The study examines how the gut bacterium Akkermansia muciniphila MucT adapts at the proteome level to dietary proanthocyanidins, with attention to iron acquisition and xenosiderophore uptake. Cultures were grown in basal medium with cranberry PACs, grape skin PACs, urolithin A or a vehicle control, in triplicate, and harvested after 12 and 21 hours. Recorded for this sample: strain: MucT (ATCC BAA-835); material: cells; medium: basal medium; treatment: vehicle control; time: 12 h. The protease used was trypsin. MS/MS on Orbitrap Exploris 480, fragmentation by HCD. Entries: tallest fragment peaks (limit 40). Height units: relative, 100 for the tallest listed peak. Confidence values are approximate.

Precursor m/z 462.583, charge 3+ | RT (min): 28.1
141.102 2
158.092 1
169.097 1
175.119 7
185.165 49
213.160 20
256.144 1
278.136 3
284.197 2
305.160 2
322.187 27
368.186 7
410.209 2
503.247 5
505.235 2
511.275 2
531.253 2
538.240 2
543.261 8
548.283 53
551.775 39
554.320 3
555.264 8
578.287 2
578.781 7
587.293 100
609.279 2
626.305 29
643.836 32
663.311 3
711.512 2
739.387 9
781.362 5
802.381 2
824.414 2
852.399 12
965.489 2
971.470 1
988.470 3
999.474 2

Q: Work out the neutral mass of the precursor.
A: With 1.00728 as the proton mass, (m/z − 1.00728) × 3 = 1384.727 Da.

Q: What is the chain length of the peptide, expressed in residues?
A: Number of residues: 11.

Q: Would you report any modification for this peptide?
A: Nope.

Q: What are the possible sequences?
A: {"VIAPWRDPEFR": 0.99}

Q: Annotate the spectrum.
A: 587.29 [y9++], 548.28 [y4], 185.17 [a2], 551.78 [y8++], 643.84 [y10++], 322.19 [y2], 213.16 [b2], 555.26 [int(PWRD)], 543.26 [y8-NH3++], 368.19 [y8+++], 175.12 [y1], 578.78 [y9-NH3++], 503.25 [y7++], 781.36 [int(PWRDPE)], 988.47 [y7-NH3], 663.31 [y5], 578.29 [y9-H2O++], 531.25 [y4-NH3], 802.38 [y6-NH3], 305.16 [y2-NH3], 511.28 [int(APWR)], 410.21 [y6++], 141.10 [int(AP-CO)], 284.20 [b3], 169.10 [int(AP)], 158.09 [y1-NH3]